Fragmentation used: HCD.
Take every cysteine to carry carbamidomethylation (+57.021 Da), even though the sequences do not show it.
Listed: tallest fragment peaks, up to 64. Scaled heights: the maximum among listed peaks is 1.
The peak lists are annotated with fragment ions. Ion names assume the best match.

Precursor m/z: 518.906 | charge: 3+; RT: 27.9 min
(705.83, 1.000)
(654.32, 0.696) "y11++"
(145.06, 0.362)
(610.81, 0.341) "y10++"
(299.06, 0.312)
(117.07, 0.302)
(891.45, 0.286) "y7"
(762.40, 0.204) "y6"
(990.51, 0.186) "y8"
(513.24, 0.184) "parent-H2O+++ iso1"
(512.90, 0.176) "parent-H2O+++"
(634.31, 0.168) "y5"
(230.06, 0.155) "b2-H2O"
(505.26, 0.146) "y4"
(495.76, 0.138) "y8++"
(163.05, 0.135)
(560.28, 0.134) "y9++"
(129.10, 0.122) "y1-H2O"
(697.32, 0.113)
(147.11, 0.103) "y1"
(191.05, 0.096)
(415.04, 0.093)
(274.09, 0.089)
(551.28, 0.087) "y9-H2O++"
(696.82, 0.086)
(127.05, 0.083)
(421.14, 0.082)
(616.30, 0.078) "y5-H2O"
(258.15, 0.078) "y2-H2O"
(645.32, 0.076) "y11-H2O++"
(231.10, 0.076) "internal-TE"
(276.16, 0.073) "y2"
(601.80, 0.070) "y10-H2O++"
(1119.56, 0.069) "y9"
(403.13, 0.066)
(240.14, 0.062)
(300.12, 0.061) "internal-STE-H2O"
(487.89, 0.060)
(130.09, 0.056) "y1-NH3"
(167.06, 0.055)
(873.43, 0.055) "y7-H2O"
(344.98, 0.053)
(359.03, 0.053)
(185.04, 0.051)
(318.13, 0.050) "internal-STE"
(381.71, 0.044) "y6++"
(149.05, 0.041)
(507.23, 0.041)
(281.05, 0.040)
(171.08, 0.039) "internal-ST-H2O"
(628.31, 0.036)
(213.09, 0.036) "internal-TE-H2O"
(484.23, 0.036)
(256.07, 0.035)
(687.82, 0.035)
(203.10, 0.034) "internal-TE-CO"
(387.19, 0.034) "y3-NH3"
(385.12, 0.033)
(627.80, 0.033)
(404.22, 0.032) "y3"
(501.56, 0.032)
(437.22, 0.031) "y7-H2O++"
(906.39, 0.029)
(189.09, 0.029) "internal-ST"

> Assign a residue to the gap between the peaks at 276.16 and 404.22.
Taking the difference yields 128.06, in agreement with glutamine (Q), residue mass 128.06.

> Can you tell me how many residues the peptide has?
13 amino acid residues.

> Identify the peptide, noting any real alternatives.
#1 SCSTEVEKETQEK [0.99]

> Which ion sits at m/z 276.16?
m/z 276.16 corresponds to y2, i.e. the last 2 residues (EK), charge 1+.